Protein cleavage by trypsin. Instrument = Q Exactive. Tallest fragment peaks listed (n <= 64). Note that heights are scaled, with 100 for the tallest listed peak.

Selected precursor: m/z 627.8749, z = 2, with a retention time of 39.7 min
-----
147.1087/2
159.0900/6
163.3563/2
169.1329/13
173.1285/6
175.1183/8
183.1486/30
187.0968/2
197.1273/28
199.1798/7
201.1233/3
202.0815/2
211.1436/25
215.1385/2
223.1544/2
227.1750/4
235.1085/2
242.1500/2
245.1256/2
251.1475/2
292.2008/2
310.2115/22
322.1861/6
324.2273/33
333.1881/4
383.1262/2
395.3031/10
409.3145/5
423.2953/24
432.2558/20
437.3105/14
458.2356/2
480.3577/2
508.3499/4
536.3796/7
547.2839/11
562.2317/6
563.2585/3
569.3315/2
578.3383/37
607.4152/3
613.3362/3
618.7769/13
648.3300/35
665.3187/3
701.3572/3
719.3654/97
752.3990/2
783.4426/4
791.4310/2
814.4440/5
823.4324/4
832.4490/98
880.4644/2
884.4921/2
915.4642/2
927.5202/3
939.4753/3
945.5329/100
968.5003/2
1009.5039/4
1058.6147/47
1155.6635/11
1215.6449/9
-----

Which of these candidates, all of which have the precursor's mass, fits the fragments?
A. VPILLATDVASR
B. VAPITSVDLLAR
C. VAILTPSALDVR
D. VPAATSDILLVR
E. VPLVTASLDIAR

A, peptide VPILLATDVASR. Matches (b and y ions) = 16 for A, 4 for B, 3 for C, 5 for D and 7 for E.

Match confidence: 0.99
Ions assigned: 175.1183 y1 | 333.1881 y3 | 432.2558 y4 | 547.2839 y5 | 648.3300 y6 | 719.3654 y7 | 832.4490 y8 | 945.5329 y9 | 1058.6147 y10 | 1155.6635 y11 | 578.3383 y11^2 | 197.1273 b2 | 310.2115 b3 | 423.2953 b4 | 536.3796 b5 | 607.4152 b6 | 245.1256 y2-NH3 | 701.3572 y7-H2O | 814.4440 y8-H2O | 927.5202 y9-H2O | 569.3315 y11-H2O^2 | 292.2008 b3-H2O | 169.1329 a2 | 395.3031 a4 | 183.1486 internal-PI-CO | 199.1798 internal-IL-CO | 211.1436 internal-PI | 227.1750 internal-IL | 324.2273 internal-PIL | 437.3105 internal-PILL | 508.3499 internal-PILLA